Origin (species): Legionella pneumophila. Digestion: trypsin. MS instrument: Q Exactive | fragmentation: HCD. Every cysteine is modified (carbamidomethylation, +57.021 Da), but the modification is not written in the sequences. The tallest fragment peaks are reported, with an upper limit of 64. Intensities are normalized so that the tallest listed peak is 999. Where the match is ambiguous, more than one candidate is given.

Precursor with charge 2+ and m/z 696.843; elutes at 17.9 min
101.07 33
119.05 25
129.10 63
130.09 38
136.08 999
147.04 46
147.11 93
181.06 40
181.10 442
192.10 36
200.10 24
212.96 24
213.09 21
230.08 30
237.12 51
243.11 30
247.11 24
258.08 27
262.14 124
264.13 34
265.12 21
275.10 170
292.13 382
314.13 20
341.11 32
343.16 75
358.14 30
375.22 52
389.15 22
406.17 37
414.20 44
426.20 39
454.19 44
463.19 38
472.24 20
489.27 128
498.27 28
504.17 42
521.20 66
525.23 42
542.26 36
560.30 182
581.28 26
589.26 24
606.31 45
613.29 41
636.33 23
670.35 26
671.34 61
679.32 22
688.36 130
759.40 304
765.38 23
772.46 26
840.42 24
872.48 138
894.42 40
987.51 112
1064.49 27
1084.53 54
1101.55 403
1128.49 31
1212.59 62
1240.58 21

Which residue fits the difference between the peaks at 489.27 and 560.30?
The difference is 71.03, which corresponds to alanine (A), residue mass 71.04.

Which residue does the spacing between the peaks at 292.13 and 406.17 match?
A difference of 114.04 is observed; it matches asparagine (N), residue mass 114.04.

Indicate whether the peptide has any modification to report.
No modifications to list.

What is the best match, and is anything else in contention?
#1 YQNDLAQANIDK	almost certain

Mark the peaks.
101.07	imm(Q)
129.10	y1-H2O
130.09	y1-NH3
136.08	imm(Y)
147.11	y1
200.10	AQ internal
230.08	ND internal
243.11	QN internal
262.14	y2
264.13	a2
275.10	b2-NH3
292.13	b2
343.16	NDL internal
358.14	QND internal
375.22	y3
389.15	b3-NH3
406.17	b3
414.20	NDLA internal
472.24	y4-NH3
489.27	y4
504.17	b4-NH3
521.20	b4
560.30	y5
606.31	y11-H2O^2+
670.35	y6-H2O
671.34	y6-NH3
688.36	y6
759.40	y7
872.48	y8
987.51	y9
1084.53	y10-NH3
1101.55	y10
1212.59	y11-NH3

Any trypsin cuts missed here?
The peptide contains none.